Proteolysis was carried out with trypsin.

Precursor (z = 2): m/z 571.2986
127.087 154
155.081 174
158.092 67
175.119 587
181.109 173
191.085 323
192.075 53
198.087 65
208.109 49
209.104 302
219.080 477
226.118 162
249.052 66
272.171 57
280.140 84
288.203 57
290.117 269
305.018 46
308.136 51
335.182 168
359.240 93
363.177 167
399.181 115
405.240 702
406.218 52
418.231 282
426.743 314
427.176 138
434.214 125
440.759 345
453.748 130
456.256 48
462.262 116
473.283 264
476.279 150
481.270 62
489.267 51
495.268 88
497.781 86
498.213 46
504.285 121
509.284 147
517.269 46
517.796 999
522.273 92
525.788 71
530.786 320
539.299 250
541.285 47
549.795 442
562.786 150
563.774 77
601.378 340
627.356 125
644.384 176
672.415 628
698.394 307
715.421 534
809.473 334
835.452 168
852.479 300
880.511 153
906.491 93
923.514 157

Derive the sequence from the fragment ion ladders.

At charge 2+, a precursor m/z of 571.2986 gives a neutral mass of 1140.583 Da.

Reading the y ions from the C-terminus, with water plus a proton (19.018) as the start:
y1 175.119: +156.101 = R
y2 288.203: +113.084 = L/I
y3 359.240: +71.037 = A
y4 473.283: +114.043 = N
y5 644.384: +171.101 = K(+43.01)
y6 715.421: +71.037 = A
y7 852.479: +137.058 = H
y8 923.514: +71.035 = A
Between the last y ion and the whole peptide (MH+): 218.08 = a gap, perhaps A + M(+15.99), or M + S

b series, reading in from the N-terminus, initial value a proton (1.007):
b2 219.080: +218.073 = a gap, perhaps A + M(+15.99), or M + S
b3 290.117: +71.037 = A
b4 427.176: +137.059 = H
b5 498.213: +71.037 = A

That gives [gap 218.073]AHAK(carb)NALR; these steps do not settle the rest. L stands for leucine or isoleucine, which have the same mass.

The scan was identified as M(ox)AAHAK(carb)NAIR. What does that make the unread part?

218.073: M(ox)A, 218.073 by calculation
The whole peptide comes to 1140.582 Da, against 1140.583 measured.

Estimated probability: 90%
Ion assignments: 175.119 = y1 | 288.203 = y2 | 359.240 = y3 | 473.283 = y4 | 644.384 = y5 | 715.421 = y6 | 852.479 = y7 | 426.743 = y7^2 | 923.514 = y8 | 462.262 = y8^2 | 497.781 = y9^2 | 219.080 = b2 | 290.117 = b3 | 427.176 = b4 | 498.213 = b5 | 158.092 = y1-NH3 | 456.256 = y4-NH3 | 627.356 = y5-NH3 | 698.394 = y6-NH3 | 835.452 = y7-NH3 | 418.231 = y7-NH3^2 | 906.491 = y8-NH3 | 453.748 = y8-NH3^2 | 489.267 = y9-NH3^2 | 155.081 = b2-CH4SO | 226.118 = b3-CH4SO | 363.177 = b4-CH4SO | 434.214 = b5-CH4SO | 191.085 = a2 | 399.181 = a4 | 539.299 = precursor-CH4SO^2 | 562.786 = precursor-NH3^2 | 181.109 = internal AH-CO | 209.104 = internal AH | 280.140 = internal AAH